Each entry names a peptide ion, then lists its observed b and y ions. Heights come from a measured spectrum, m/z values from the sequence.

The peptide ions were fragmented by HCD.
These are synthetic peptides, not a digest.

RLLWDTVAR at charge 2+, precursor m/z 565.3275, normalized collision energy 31
175.12	62	y1
246.16	3	y2
270.19	3	b2
383.28	3	b3
446.27	100	y4
561.30	8	y5
569.36	10	b4
684.38	91	b5
747.38	12	y6
785.43	23	b6
860.46	18	y7
884.50	28	b7
955.54	41	b8
973.55	39	y8

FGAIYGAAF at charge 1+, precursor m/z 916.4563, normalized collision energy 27
166.09	5	y1
205.10	13	b2
237.12	15	y2
276.13	100	b3
308.16	7	y3
365.18	4	y4
389.22	49	b4
528.25	70	y5
552.28	30	b5
609.30	20	b6
641.33	9	y6
680.34	55	b7
751.38	44	b8

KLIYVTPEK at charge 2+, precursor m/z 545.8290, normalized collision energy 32
147.11	17	y1
242.19	10	b2
276.16	7	y2
355.27	11	b3
373.21	100	y3
474.26	35	y4
518.33	5	b4
573.32	14	y5
617.40	7	b5
718.45	8	b6
736.39	43	y6
849.47	59	y7
944.55	5	b8
962.56	26	y8

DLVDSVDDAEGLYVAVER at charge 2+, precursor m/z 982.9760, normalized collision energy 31
175.12	22	y1
229.12	100	b2
304.16	23	y2
328.19	32	b3
403.23	22	y3
443.21	17	b4
474.27	58	y4
530.25	20	b5
573.34	30	y5
611.31	12	y11²⁺
629.31	4	b6
736.40	50	y6
744.34	3	b7
849.48	11	y7
859.37	3	b8
906.50	74	y8
930.41	3	b9
1035.55	41	y9
1106.58	35	y10
1116.47	2	b11
1221.61	30	y11
1336.64	69	y12
1435.71	16	y13
1522.74	12	y14
1637.77	10	y15

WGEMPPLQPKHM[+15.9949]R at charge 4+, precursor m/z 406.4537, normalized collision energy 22
244.11	3	b2
341.52	2	y8³⁺
342.68	12	y5²⁺
373.15	25	b3
373.87	17	y9³⁺
406.71	6	y6²⁺
417.55	1	y10³⁺
463.26	18	y7²⁺
504.19	18	b4
511.78	100	y8²⁺
560.31	44	y9²⁺
601.24	7	b5
625.83	2	y10²⁺
684.36	12	y5
698.30	2	b6
812.42	1	y6

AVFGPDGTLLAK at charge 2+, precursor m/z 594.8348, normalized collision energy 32
147.11	14	y1
171.11	39	b2
218.15	19	y2
318.18	6	b3
331.23	12	y3
375.20	5	b4
407.74	100	y8²⁺
436.25	15	y9²⁺
444.32	10	y4
509.78	13	y10²⁺
545.37	4	y5
602.39	33	y6
717.41	28	y7
814.47	57	y8
871.49	88	y9
1018.56	49	y10

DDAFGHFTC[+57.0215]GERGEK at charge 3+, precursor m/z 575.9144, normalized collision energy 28
147.11	6	y1
231.06	49	b2
245.14	3	y4²⁺
302.10	34	b3
333.18	2	y3
338.17	1	y6²⁺
418.19	3	y7²⁺
449.17	3	b4
468.71	5	y8²⁺
489.28	2	y4
542.25	14	y9²⁺
610.78	28	y10²⁺
639.29	100	y11²⁺
643.25	3	b6
675.34	4	y6
712.82	94	y12²⁺
748.34	80	y13²⁺
790.32	16	b7
805.85	7	y14²⁺
835.37	6	y7
891.36	1	b8
936.42	8	y8
1083.49	8	y9

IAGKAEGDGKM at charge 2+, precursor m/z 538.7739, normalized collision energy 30
150.06	23	y1
185.13	56	b2
335.17	73	y3
370.24	22	b4
418.20	19	y8²⁺
441.28	20	b5
446.71	100	y9²⁺
464.25	20	b10²⁺
482.23	87	y10²⁺
507.22	31	y5
570.32	20	b6
636.27	18	y6
707.30	71	y7
742.37	61	b8
799.39	24	b9
835.40	14	y8
892.42	80	y9
927.49	12	b10
963.46	36	y10

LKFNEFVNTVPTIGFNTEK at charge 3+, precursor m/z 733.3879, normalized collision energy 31
147.11	3	y1
242.19	6	b2
276.16	1	y2
377.20	3	y3
389.25	1	b3
491.25	10	y4
496.76	2	b8²⁺
503.30	2	b4
503.76	27	y9²⁺
547.29	10	b9²⁺
632.34	5	b5
638.31	7	y5
695.34	27	y6
779.41	8	b6
808.42	20	y7
878.48	15	b7
909.47	13	y8
911.48	1	b16²⁺
992.52	7	b8
1006.52	100	y9
1093.57	12	b9
1105.59	1	y10
1192.64	5	b10